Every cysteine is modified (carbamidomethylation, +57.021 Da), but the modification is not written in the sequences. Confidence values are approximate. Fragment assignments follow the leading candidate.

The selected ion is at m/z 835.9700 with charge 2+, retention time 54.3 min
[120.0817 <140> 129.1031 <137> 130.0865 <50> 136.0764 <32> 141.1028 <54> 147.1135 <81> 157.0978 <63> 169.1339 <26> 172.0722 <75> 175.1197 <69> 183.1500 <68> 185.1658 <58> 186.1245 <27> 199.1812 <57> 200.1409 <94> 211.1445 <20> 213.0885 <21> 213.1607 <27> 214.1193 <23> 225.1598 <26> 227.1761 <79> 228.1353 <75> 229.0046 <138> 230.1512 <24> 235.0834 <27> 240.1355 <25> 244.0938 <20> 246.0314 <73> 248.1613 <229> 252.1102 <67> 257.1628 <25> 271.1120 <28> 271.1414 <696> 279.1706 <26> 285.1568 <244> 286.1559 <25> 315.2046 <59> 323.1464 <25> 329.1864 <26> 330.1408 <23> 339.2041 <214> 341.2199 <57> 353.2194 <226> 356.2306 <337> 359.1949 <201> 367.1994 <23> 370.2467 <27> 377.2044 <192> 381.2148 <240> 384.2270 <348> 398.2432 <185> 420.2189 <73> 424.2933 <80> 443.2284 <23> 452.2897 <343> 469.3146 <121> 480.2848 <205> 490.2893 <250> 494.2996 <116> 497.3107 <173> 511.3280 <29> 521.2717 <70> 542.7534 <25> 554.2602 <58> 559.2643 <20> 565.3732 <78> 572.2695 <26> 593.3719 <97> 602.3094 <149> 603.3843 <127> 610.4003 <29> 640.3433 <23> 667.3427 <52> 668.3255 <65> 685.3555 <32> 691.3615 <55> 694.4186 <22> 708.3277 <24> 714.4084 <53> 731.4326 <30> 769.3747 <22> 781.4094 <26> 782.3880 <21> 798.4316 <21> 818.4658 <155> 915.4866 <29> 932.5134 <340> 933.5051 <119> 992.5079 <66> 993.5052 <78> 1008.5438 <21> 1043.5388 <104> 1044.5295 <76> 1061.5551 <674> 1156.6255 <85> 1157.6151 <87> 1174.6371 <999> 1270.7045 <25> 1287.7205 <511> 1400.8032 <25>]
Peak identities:
- 129.1031: a(2)
- 130.0865: y(1)-NH3
- 147.1135: y(1)
- 157.0978: b(2)
- 172.0722: internal-GN
- 199.1812: internal-LL-CO
- 200.1409: internal-NL-CO
- 227.1761: internal-LL
- 228.1353: internal-NL
- 230.1512: y(2)-H2O
- 244.0938: internal-EN
- 248.1613: y(2)
- 271.1414: b(3)
- 285.1568: internal-GNL
- 329.1864: internal-SQL
- 330.1408: internal-NSQ
- 341.2199: internal-NLL
- 356.2306: a(4)
- 359.1949: y(3)-H2O
- 367.1994: b(4)-NH3
- 377.2044: y(3)
- 384.2270: b(4)
- 398.2432: internal-GNLL
- 443.2284: internal-NSQL
- 469.3146: a(5)
- 480.2848: b(5)-NH3
- 490.2893: y(4)
- 497.3107: b(5)
- 593.3719: b(6)-NH3
- 610.4003: b(6)
- 714.4084: y(6)-NH3
- 731.4326: y(6)
- 818.4658: y(7)
- 915.4866: y(8)-NH3
- 932.5134: y(8)
- 1043.5388: y(9)-H2O
- 1044.5295: y(9)-NH3
- 1061.5551: y(9)
- 1156.6255: y(10)-H2O
- 1157.6151: y(10)-NH3
- 1174.6371: y(10)
- 1270.7045: y(11)-NH3
- 1287.7205: y(11)
- 1400.8032: y(12)
Top candidate: VGNLLLENSQLLETK - strong, 90%
PTMs: none
Mass error: +0.2 ppm
Cleavages seen: 12 of 14
Source protein: C-Jun-amino-terminal kinase-interacting protein 3 (MAPK8IP3, Q9UPT6)
Precursor neutral mass: 1669.925 Da

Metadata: Sample organism: Homo sapiens. The technique used to fragment the peptides was HCD.